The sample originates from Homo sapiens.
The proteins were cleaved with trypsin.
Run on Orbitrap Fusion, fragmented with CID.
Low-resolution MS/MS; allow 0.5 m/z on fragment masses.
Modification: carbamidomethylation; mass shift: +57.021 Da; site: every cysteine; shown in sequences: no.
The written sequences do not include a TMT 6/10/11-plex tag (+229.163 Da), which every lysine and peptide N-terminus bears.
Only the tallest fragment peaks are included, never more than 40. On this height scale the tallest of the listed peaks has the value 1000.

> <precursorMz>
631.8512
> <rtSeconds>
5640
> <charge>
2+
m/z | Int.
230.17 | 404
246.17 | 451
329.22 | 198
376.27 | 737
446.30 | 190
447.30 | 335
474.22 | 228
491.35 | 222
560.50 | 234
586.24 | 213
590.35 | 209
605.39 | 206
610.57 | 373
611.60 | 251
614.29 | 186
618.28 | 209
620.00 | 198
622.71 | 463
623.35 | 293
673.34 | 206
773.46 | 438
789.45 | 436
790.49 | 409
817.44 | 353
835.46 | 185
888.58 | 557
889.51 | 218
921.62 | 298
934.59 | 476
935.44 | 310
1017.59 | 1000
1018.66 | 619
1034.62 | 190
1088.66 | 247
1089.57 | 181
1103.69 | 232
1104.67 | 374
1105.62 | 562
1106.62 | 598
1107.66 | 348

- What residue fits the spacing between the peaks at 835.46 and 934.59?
  A difference of 99.13 is observed; it matches valine (V), residue mass 99.07.

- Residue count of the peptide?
  A total of 9 residues.

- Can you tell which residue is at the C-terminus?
  It is arginine (R).

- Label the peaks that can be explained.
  {"246.17": "y2", "329.22": "b1", "474.22": "y4", "586.24": "y5-17", "622.71": "precursor-18^2", "789.45": "b5", "835.46": "y7", "888.58": "b6", "889.51": "b6 M+1", "934.59": "y8", "935.44": "y8 M+1", "1017.59": "b7", "1018.66": "b7 M+1", "1088.66": "b8", "1089.57": "b8 M+1"}

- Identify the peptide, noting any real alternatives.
  1. VVTMEVEAR	good, 85%
2. YVLPDEAAR	speculative, 10%

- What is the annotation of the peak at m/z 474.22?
  m/z 474.22 represents y4, namely the last 4 residues (VEAR), charge 1+.

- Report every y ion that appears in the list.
  y2, y4, y7 and y8.

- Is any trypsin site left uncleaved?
  No, none.

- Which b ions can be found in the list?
  b1, b5, b6, b7 and b8.